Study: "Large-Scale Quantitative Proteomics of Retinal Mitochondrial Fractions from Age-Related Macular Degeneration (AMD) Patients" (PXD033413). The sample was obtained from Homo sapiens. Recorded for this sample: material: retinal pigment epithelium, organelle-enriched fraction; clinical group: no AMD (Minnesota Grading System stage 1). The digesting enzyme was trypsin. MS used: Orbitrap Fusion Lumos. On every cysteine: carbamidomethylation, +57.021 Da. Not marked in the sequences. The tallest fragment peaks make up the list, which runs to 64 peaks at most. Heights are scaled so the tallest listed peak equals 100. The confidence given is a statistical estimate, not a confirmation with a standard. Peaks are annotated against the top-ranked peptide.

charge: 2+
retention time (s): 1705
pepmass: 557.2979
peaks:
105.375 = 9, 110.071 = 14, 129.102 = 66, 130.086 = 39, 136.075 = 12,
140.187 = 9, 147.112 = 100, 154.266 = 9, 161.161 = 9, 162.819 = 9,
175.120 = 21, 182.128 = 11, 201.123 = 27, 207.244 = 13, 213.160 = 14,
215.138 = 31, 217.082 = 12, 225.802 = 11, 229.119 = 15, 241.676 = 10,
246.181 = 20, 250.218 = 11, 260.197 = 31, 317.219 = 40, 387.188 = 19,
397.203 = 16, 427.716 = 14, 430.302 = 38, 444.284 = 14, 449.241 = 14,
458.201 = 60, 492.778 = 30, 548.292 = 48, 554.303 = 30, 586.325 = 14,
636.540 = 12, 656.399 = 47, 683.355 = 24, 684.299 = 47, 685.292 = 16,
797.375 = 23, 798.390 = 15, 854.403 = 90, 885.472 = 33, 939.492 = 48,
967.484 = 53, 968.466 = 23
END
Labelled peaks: 147.112 [y(1)+ +K], 260.197 [y(2)+ +L], 317.219 [y(3)+ +G], 430.302 [y(4)+ +L], 656.399 [y(6)+ +PE], 492.778 [y(9)++ +GRD], 458.201 [b(4)+], 684.299 [b(6)+ +PE], 797.375 [b(7)+ +L], 854.403 [b(8)+ +G], 967.484 [b(9)+ +L], 129.102 [y(1)-H2O+], 130.086 [y(1)-NH3+], 939.492 [a(9)+], 548.292 [p-H2O++]
Top candidate: EGRDPELGLK [near certain]
Modified residues: none
Theoretical neutral mass: 1112.5826 Da
Matched intensity: 60%
Backbone bonds with an ion: 6 of 9
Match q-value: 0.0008
Source protein: Elongation factor Tu, mitochondrial (TUFM, P49411)
Order not shown by the fragments: G2-D4, P5-E6